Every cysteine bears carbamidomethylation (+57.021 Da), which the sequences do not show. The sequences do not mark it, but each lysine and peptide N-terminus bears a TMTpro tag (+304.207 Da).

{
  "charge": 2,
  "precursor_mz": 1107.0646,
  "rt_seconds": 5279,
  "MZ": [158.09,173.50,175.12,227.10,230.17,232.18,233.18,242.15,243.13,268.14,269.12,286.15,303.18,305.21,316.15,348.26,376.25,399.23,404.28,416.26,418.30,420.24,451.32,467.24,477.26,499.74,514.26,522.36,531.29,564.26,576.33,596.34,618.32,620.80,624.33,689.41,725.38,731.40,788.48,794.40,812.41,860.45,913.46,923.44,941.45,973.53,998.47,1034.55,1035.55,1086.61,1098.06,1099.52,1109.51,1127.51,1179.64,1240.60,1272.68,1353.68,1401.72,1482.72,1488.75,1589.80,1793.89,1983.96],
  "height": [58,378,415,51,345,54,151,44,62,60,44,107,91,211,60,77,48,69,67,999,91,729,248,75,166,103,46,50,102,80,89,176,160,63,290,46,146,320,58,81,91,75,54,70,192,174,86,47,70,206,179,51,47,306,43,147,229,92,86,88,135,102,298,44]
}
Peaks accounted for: 175.12 -> y1 +R | 303.18 -> y2 +Q | 416.26 -> y3 +I | 531.29 -> y4 +D | 618.32 -> y5 +S | 731.40 -> y6 +I | 860.45 -> y7 +E | 973.53 -> y8 +L | 1086.61 -> y9 +I | 1272.68 -> y11 +GE | 1401.72 -> y12 +E | 1488.75 -> y13 +S | 1589.80 -> y14 +T | 1793.89 -> y16 +GF | 420.24 -> b1 +D | 477.26 -> b2 +G | 624.33 -> b3 +F | 725.38 -> b4 +T | 812.41 -> b5 +S | 941.45 -> b6 +E | 998.47 -> b7 +G | 1127.51 -> b8 +E | 1240.60 -> b9 +I | 1353.68 -> b10 +L | 1482.72 -> b11 +E | 158.09 -> y1-NH3 | 286.15 -> y2-NH3 | 399.23 -> y3-NH3 | 514.26 -> y4-NH3 | 794.40 -> b5-H2O | 923.44 -> b6-H2O | 1109.51 -> b8-H2O | 596.34 -> a3 | 913.46 -> a6 | 1099.52 -> a8 | 1098.06 -> parent-H2O^2 | 242.15 -> internal IQ | 243.13 -> internal EI | 316.15 -> internal ISD | 305.21 -> intact tag
Shortlist: {"DGFTSEGEILEISDIQR": "99%"}
Calculated mass: 2212.1184 Da | Precursor mass error: -1.7 ppm | Protein match: IgLON family member 5 (Iglon5, A0ABK0LA63) | Residues: 171-187 | Species: Rattus norvegicus | Precursor neutral mass: 2212.115 Da

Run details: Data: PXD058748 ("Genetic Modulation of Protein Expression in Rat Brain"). Taxon: Rattus norvegicus. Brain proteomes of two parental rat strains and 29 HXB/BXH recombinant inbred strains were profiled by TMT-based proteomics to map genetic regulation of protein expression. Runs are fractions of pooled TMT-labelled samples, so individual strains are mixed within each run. Experimental condition: material: whole brain. The enzyme used for digestion was trypsin. The peptide ions were fragmented by HCD; the mass spectrometer was Orbitrap Fusion.